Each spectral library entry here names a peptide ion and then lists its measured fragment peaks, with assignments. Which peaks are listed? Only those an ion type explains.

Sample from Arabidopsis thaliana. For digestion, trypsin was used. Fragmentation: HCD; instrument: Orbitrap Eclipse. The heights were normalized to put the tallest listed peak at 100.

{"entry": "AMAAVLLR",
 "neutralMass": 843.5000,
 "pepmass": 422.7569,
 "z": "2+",
 "mz_values": [86.096, 104.052, 112.086, 143.080, 175.089, 175.118, 203.084, 213.159, 242.149, 271.175, 274.120, 288.203, 355.232, 384.261, 401.285, 500.355, 571.391, 642.428, 773.472],
 "intensity_values": [15, 7, 3, 4, 64, 23, 33, 5, 9, 7, 13, 7, 3, 5, 14, 22, 35, 100, 4],
 "ion": ["immonium L/I", "immonium M", "immonium R-NH3", "internal AA", "a2", "y1", "b2", "internal VL", "internal AAV", "y2-NH3", "b3", "y2", "internal AAVL", "y3-NH3", "y3", "y4", "y5", "y6", "y7"]}
Assignment confidence: firm

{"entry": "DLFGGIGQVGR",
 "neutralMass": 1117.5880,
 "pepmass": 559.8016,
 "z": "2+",
 "mz_values": [84.045, 86.097, 120.081, 175.119, 201.124, 205.097, 229.119, 232.141, 262.119, 331.205, 445.752, 490.228, 516.292, 629.374, 686.395, 743.415, 890.482],
 "intensity_values": [13, 48, 88, 8, 83, 5, 36, 8, 9, 7, 8, 6, 72, 14, 31, 100, 49],
 "ion": ["immonium Q-NH3", "immonium L/I", "immonium F", "y1", "a2", "internal FG", "b2", "y2", "internal FGG", "y3", "y9^2+", "b5", "y5", "y6", "y7", "y8", "y9"]}
Assignment confidence: firm

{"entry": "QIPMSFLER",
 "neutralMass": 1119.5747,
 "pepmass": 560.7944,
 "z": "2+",
 "mz_values": [84.045, 86.097, 104.053, 120.081, 175.119, 201.106, 214.156, 224.140, 225.124, 229.099, 242.150, 316.133, 322.176, 417.247, 431.216, 440.224, 551.785, 564.311, 651.346, 782.385, 862.406, 879.437],
 "intensity_values": [3, 9, 2, 4, 9, 9, 55, 10, 2, 4, 9, 4, 3, 4, 2, 22, 4, 5, 25, 11, 2, 100],
 "ion": ["immonium E-H2O", "immonium L/I", "immonium M", "immonium F", "y1", "internal PM-CO", "a2", "b2-H2O", "b2-NH3", "internal PM", "b2", "internal PMS", "b3-NH3", "y3", "y7-H2O^2+", "y7^2+", "parent-H2O^2+", "y4", "y5", "y6", "y7-NH3", "y7"]}
Assignment confidence: firm